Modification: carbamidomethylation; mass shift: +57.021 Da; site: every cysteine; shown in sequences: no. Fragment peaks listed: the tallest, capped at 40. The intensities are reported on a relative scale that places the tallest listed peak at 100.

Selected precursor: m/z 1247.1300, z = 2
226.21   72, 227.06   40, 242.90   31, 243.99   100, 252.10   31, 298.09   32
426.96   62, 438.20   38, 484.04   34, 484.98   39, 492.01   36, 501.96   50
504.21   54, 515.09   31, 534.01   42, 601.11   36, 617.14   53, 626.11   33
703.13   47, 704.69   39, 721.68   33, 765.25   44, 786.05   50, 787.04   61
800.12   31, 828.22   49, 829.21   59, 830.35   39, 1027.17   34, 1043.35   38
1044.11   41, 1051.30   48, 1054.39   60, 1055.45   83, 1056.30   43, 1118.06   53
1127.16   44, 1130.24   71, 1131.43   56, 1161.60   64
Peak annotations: 504.21: y4 | 617.14: y5 | 829.21: y7 | 1054.39: y9 | 703.13: b7 | 484.04: b5-NH3 | 830.35: y7 iso1
Likeliest peptide: EGSNISDTFDIFLPQPDLPFLK
ID confidence: 60%
Not ruled out: none close
Observed mass: 2492.245 Da

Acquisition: Species in the dataset: Drosophila melanogaster and Homo sapiens. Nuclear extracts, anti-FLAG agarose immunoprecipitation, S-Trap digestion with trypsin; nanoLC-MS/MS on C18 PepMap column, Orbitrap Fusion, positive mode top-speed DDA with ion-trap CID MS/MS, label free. Sample details: strain: S2. Digestion protease: trypsin. Acquisition instrument: Orbitrap Fusion. MS2 resolution: low (0.5 m/z tolerance).